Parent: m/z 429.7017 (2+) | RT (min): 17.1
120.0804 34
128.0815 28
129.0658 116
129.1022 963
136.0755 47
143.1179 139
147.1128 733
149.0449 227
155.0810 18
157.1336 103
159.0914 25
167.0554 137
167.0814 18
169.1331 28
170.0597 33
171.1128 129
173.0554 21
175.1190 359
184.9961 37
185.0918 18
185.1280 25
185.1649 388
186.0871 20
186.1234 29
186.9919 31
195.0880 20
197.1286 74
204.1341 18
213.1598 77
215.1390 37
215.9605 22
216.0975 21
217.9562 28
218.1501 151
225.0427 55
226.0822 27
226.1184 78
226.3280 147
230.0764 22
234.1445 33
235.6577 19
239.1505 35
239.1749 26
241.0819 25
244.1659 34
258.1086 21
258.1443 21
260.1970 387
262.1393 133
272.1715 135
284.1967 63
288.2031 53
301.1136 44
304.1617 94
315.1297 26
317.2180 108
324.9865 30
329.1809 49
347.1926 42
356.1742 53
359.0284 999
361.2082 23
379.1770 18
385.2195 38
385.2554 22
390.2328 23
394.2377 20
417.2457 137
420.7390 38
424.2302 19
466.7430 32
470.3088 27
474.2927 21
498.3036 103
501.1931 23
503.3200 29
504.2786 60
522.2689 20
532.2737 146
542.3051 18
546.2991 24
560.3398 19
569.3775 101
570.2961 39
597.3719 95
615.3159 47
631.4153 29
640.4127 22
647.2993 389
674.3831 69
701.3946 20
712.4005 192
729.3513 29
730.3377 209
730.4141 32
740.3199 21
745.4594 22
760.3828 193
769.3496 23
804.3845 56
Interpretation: QDQQDPK
How sure: 0.90
Modified residues: none; Formula: C34H55N11O15; Calculated monoisotopic mass: 857.3879 Da; Share of listed intensity explained: 22%; Bond coverage: 4 of 6; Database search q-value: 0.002; Neutral mass: 857.389 Da
Marked peaks:
- y1, 147.1128
- y2, 244.1659
- y5, 615.3159
- y6, 730.3377
- y1-H2O, 129.1022
- b2-H2O, 226.0822
- a2, 216.0975

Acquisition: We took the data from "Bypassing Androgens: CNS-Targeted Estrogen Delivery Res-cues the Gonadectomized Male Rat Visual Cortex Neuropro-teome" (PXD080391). In terms of species, the sample is from Rattus norvegicus. Conditions of this sample: strain: Brown Norway; material: visual cortex. Proteolysis: trypsin. Acquired on Orbitrap Exploris 480.